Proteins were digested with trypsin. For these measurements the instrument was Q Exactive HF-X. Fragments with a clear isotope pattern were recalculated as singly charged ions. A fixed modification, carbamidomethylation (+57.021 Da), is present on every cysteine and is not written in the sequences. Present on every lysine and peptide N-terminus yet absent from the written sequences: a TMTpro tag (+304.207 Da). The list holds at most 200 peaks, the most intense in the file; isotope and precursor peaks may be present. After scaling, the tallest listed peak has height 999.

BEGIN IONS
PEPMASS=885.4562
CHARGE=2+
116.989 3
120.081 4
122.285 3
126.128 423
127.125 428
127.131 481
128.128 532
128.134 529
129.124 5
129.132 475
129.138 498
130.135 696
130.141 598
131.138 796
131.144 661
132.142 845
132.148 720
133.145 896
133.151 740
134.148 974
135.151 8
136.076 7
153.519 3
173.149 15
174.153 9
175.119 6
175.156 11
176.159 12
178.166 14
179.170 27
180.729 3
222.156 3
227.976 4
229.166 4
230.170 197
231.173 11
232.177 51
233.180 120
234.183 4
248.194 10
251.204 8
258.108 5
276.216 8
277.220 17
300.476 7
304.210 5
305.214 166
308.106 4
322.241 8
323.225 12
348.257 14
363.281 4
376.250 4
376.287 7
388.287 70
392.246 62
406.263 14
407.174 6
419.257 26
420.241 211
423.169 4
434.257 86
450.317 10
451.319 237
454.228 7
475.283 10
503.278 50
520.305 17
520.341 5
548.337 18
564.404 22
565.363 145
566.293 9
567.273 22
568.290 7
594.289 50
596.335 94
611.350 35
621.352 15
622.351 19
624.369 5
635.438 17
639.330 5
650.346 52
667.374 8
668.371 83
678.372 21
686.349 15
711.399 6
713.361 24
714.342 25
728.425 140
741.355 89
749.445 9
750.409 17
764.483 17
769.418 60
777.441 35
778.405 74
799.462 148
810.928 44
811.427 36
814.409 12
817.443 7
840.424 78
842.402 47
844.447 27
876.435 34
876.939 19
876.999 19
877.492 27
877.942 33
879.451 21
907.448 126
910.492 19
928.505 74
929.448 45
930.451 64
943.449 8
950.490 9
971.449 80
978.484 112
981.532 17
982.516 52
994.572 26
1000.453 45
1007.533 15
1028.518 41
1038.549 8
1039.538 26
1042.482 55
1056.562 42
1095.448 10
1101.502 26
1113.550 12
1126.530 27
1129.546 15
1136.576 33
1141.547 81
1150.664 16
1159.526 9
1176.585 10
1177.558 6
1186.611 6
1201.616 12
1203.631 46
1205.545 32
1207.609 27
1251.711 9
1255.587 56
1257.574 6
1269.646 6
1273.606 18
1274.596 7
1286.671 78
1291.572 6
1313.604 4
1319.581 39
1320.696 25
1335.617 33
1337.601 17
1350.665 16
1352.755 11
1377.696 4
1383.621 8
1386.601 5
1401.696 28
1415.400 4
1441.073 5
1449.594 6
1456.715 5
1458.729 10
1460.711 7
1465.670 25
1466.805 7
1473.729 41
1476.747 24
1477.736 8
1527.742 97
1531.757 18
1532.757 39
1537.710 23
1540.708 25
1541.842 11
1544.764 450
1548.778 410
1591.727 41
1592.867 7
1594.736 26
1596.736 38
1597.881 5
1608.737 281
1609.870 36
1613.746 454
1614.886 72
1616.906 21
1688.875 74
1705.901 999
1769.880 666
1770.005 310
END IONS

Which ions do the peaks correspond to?
451.319	y1 +K
565.363	y2 +N
728.425	y3 +Y
799.462	y4 +A
928.505	y5 +E
1056.562	y6 +Q
1203.631	y7 +F
1350.665	y8 +M[+15.9949]
420.241	b1 +D
567.273	b2 +M[+15.9949]
714.342	b3 +F
842.402	b4 +Q
971.449	b5 +E
1042.482	b6 +A
1205.545	b7 +Y
1319.581	b8 +N
548.337	y2-NH3
711.399	y3-NH3
910.492	y5-H2O
1038.549	y6-H2O
1039.538	y6-NH3
1186.611	y7-NH3
1286.671	y8-CH4SO
503.278	b2-CH4SO
650.346	b3-CH4SO
778.405	b4-CH4SO
907.448	b5-CH4SO
978.484	b6-CH4SO
1141.547	b7-CH4SO
1255.587	b8-CH4SO
392.246	a1
686.349	a3
814.409	a4
943.449	a5
1177.558	a7
120.081	imm F
136.076	imm Y
305.214	whole tag
126.128	tag reporter
127.125	tag reporter
127.131	tag reporter
128.128	tag reporter
128.134	tag reporter
129.124	tag reporter
129.132	tag reporter
129.138	tag reporter
130.135	tag reporter
130.141	tag reporter
131.138	tag reporter
131.144	tag reporter
132.142	tag reporter
132.148	tag reporter
133.145	tag reporter
133.151	tag reporter
134.148	tag reporter
135.151	tag reporter

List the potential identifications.
1. DM[+15.9949]FQEAYNK (0.99)

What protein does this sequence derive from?
Atypical kinase COQ8A, mitochondrial (COQ8A, A0A9F2WD58), residues 633 to 641.

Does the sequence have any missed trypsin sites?
There are none.